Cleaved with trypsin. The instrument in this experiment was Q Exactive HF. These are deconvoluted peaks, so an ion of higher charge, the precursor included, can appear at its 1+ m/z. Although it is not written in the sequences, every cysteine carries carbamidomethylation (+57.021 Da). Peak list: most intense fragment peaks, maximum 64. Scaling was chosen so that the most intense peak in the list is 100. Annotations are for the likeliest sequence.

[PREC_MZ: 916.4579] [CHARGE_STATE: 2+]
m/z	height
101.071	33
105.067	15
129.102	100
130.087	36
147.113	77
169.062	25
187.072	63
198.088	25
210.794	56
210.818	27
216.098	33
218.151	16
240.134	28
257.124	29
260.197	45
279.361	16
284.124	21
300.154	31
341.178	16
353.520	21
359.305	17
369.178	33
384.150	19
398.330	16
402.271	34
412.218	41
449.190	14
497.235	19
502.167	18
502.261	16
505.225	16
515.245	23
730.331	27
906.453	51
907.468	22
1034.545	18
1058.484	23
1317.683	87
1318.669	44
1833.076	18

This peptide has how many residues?
17 amino acid residues.

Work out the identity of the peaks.
y1 +K 147.113, y2 +L 260.197, y4 +AA 402.271, y8 906.453, y9 +K 1034.545, y12 +PGE 1317.683, b2 +EG 187.072, b3 +L 300.154, b5 +SQ 515.245, y1-H2O 129.102, y1-NH3 130.087, b2-H2O 169.062, b4-H2O 369.178, b5-H2O 497.235, parent-H2O^2 907.468, internal-SQ-H2O 198.088, internal-SQ 216.098, internal-PGE 284.124, internal-PGEK 412.218, imm Q 101.071

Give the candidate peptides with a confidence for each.
  EGLSQPGEKPEYDAALK [0.99]

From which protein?
Cell division coordinator CpoB (cpoB, Q0K7W7), residues 124 to 140.

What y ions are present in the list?
y1, y2, y4, y8, y9 and y12.